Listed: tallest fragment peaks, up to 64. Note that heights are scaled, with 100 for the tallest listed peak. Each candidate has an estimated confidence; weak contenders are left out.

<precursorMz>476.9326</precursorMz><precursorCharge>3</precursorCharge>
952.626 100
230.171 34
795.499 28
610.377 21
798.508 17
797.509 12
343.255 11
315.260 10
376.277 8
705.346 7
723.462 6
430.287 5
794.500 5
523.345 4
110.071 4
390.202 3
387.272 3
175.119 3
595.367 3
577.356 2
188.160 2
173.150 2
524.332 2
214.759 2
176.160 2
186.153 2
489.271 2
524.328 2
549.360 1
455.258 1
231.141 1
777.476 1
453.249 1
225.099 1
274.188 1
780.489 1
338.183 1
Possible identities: {"(+229.16)-C(+57.02)VTDISHLVR": "90%"}
Molecular formula: C58[13C]4H106N17[15N]O18S
Monoisotopic mass: 1427.7758 Da
Precursor mass error: +0.1 ppm
Backbone bonds with an ion: 7 of 9
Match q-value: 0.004
From protein: Nuclear autoantigenic sperm protein (NASP, P49321)
Measured neutral mass: 1427.776 Da
Peptide ends: one end was not made by the enzyme
Matched peaks:
- tag ion, 230.17
- b4, 705.35
- imm. H, 110.07
- b1, 390.20
- y3, 387.27
- y1, 175.12
- y4, 524.33
- b2, 489.27
- y2, 274.19

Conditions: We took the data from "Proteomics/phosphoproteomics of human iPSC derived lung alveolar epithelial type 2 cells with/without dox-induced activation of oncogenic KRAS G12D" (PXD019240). Species of origin: Homo sapiens. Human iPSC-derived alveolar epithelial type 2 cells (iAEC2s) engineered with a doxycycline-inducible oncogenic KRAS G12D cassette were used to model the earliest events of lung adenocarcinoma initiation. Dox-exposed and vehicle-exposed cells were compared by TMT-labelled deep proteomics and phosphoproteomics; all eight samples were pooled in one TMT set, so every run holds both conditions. Digestion enzyme: trypsin. Tandem mass spectra were obtained on Q Exactive HF-X. The peak lists were processed by MaxQuant, which moves fragments of known charge to their 1+ m/z.